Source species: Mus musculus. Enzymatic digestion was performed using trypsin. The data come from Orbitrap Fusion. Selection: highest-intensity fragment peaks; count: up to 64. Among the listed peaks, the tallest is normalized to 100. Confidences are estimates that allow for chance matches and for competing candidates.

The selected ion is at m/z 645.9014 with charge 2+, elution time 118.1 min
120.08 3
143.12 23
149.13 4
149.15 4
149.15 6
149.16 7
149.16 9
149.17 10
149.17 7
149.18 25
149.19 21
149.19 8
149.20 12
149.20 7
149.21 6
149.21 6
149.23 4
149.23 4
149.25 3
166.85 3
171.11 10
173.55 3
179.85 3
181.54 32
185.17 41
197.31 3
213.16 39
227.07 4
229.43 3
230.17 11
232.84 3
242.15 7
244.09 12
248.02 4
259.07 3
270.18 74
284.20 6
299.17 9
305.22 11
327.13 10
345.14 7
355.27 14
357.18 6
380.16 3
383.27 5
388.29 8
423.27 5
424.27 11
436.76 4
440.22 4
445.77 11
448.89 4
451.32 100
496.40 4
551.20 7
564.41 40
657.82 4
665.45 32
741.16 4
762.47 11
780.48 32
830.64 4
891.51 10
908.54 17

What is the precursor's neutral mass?
1289.788 Da, from (m/z − 1.00728) × 2.

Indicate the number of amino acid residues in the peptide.
Length: 9 residues.

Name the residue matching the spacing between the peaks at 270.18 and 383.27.
The separation is 113.09, consistent with leucine or isoleucine (L/I) at residue mass 113.08.

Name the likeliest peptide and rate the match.
VLGLQDTIK[TMTpro] [very high, 99%]

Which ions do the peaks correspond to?
451.32 → y1
564.41 → y2
665.45 → y3
780.48 → y4
908.54 → y5
213.16 → b2
270.18 → b3
383.27 → b4
762.47 → y4-18
891.51 → y5-17
445.77 → y5-18^2+
185.17 → a2
355.27 → a4
143.12 → int. LG-28
171.11 → int. LG
242.15 → int. LQ
244.09 → int. QD
284.20 → int. LGL
299.17 → int. GLQ
327.13 → int. QDT-18
345.14 → int. QDT
357.18 → int. LQD
305.22 → intact tag

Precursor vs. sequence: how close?
Against the calculated m/z of 645.9012, the error is +0.2 ppm.

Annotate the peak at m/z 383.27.
m/z 383.27 corresponds to b4, i.e. the first 4 residues (VLGL), charge 1+.

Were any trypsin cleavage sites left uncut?
No, none.

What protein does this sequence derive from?
Paralemmin-1 (Palm, Q9Z0P4), residues 316 to 324.